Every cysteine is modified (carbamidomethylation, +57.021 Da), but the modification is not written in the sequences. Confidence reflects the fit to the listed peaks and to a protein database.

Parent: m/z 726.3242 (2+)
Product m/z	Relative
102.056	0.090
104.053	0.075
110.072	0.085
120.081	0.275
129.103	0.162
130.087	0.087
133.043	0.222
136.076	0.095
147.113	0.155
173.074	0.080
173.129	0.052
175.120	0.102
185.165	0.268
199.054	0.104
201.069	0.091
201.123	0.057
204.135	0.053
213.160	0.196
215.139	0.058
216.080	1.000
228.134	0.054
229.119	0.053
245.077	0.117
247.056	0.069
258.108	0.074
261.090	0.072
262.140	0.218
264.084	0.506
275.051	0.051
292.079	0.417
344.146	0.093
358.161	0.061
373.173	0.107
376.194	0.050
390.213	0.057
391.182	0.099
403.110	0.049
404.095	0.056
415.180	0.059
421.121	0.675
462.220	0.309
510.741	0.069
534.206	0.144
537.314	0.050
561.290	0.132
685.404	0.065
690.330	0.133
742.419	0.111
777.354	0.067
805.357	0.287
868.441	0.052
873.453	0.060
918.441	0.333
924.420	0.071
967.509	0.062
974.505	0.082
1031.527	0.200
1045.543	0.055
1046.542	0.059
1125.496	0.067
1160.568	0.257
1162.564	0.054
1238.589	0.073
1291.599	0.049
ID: CMELIDEVAEDK
ID confidence: 99%
Molecular formula: C59H98N14O24S2
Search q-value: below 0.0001
Precursor neutral mass: 1450.634 Da
Order not fixed by the main ion series: none
Peak identities:
- imm(E), 102.056
- imm(M), 104.053
- y1-H2O, 129.103
- y1-NH3, 130.087
- a1, 133.043
- y1, 147.113
- internal-ID-CO, 201.123
- internal-ID, 229.119
- internal-DE, 245.077
- internal-ME, 261.090
- y2, 262.140
- a2, 264.084
- b2, 292.079
- internal-DEV, 344.146
- internal-IDE, 358.161
- y3-H2O, 373.173
- y3, 391.182
- b3-H2O, 403.110
- internal-DEVA, 415.180
- b3, 421.121
- y4, 462.220
- b4, 534.206
- y5, 561.290
- y6, 690.330
- y7, 805.357
- y8, 918.441
- y9, 1031.527
- y10, 1160.568
- y11, 1291.599
Likely co-fragmented peptide: IVLNSFSNGEWGK, 2+, precursor 725.87. Ions: y2 204.135, b2 213.160, y3 390.213, y7 777.354, y8 924.420, y10 1125.496, y11 1238.589

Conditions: The runs appear to be proteomic (1 µg total) injections of what may be sand samples, possibly extracted with acetic acid. They fall into two groups (e1 and e2) with three runs each. The peptides come from proteins digested with trypsin. The technique used to fragment the peptides was HCD.